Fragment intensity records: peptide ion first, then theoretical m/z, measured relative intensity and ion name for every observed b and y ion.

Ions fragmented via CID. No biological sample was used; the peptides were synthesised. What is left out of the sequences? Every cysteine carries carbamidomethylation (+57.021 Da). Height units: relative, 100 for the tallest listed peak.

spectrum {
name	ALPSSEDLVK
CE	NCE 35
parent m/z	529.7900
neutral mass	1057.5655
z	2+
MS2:
(185.128, 15) "b2", (246.181, 1) "y2", (282.181, 1) "b3", (359.265, 1) "y3", (369.213, 1) "b4", (456.245, 1) "b5", (474.292, 1) "y4", (494.271, 2) "y9(2+)",
(585.288, 1) "b6", (603.335, 3) "y5", (690.367, 6) "y6", (700.315, 1) "b7", (777.399, 5) "y7", (813.399, 1) "b8", (874.452, 100) "y8", (912.467, 5) "b9",
(987.536, 1) "y9"
}

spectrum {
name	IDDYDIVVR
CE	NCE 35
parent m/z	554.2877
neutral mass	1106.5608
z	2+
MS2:
(175.119, 5) "y1", (229.118, 22) "b2", (243.674, 1) "y4(2+)", (274.187, 15) "y2", (301.187, 1) "y5(2+)", (344.145, 19) "b3", (373.256, 37) "y3", (382.719, 1) "y6(2+)",
(440.232, 1) "y7(2+)", (486.340, 23) "y4", (497.746, 1) "y8(2+)", (507.209, 11) "b4", (601.367, 51) "y5", (622.235, 16) "b5", (735.320, 13) "b6", (764.430, 30) "y6",
(834.388, 9) "b7", (879.457, 100) "y7", (933.456, 8) "b8", (994.484, 33) "y8"
}

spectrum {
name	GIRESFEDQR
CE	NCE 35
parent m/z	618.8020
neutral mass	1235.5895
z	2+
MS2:
(175.119, 1) "y1", (272.148, 1) "b5(2+)", (303.178, 60) "y2", (327.214, 1) "b3", (391.177, 1) "y6(2+)", (410.203, 1) "b7(2+)", (418.204, 2) "y3", (456.257, 1) "b4",
(531.746, 1) "b9(2+)", (533.749, 1) "y8(2+)", (543.289, 1) "b5", (547.247, 1) "y4", (590.291, 1) "y9(2+)", (690.357, 1) "b6", (694.315, 1) "y5", (781.348, 2) "y6",
(819.400, 5) "b7", (910.390, 2) "y7", (934.427, 100) "b8", (1062.485, 2) "b9"
}